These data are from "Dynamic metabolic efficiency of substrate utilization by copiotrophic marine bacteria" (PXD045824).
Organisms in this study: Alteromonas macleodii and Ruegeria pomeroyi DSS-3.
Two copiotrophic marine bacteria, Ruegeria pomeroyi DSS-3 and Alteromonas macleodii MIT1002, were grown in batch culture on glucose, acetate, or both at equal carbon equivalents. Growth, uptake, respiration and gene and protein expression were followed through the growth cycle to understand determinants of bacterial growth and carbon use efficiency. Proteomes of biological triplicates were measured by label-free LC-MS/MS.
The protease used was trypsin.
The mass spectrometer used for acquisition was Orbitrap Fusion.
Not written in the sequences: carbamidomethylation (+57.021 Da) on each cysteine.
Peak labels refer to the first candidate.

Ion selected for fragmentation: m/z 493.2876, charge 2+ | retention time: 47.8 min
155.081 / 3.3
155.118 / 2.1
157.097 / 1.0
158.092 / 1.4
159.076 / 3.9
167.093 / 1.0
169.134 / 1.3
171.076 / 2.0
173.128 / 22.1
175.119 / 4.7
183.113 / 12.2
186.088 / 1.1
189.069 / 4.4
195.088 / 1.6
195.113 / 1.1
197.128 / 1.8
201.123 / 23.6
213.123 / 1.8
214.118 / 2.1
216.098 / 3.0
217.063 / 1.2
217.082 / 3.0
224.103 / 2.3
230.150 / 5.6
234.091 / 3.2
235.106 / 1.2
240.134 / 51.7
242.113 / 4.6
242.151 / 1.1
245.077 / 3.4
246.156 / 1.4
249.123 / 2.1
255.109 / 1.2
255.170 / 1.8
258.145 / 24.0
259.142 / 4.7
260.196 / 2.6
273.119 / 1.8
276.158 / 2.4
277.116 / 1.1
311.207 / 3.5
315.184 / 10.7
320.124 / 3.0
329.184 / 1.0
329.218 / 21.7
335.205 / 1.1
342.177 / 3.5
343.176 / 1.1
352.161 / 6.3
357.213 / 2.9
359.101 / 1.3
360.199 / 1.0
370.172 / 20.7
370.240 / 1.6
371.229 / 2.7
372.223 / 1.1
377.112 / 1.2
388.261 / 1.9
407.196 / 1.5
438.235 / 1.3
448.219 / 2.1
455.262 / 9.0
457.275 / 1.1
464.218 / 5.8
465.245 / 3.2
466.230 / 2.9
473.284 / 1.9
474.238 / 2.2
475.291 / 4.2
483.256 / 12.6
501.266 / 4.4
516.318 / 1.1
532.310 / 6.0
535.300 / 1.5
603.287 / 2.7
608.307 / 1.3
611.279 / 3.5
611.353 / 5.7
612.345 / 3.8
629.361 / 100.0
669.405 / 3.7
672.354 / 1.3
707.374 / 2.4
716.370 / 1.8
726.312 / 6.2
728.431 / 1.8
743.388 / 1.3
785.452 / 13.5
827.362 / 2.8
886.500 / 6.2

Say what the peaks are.
ion	m/z
int. PG	155.081
int. GV	157.097
int. TG	159.076
int. VP-CO	169.134
a2+	173.128
b2-H2O+	183.113
int. VP	197.128
b2+	201.123
int. SQ	216.098
int. PGS-H2O	224.103
a3+	230.150
b3-H2O+	240.134
int. PGS	242.113
int. QL	242.151
int. GSQ-H2O	255.109
b3+	258.145
y2+	260.196
int. GSQ	273.119
y6++	315.184
int. SQL	329.184
a4+	329.218
b4+	357.213
int. PGSQ	370.172
y3-NH3+	371.229
y4-H2O+	457.275
y4+	475.291
int. PGSQL	483.256
y5+	532.310
y6-H2O+	611.353
y6+	629.361
y7+	728.431
y8+	785.452
y9+	886.500

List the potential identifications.
VTGVPGSQLK (almost certain)
Likely interfering peptide: FQQATGQLENNAR (3+, m/z 492.91): y1+ 175.119, y2+ 246.156, y3+ 360.199, y4+ 474.238, y5+ 603.287, y6+ 716.370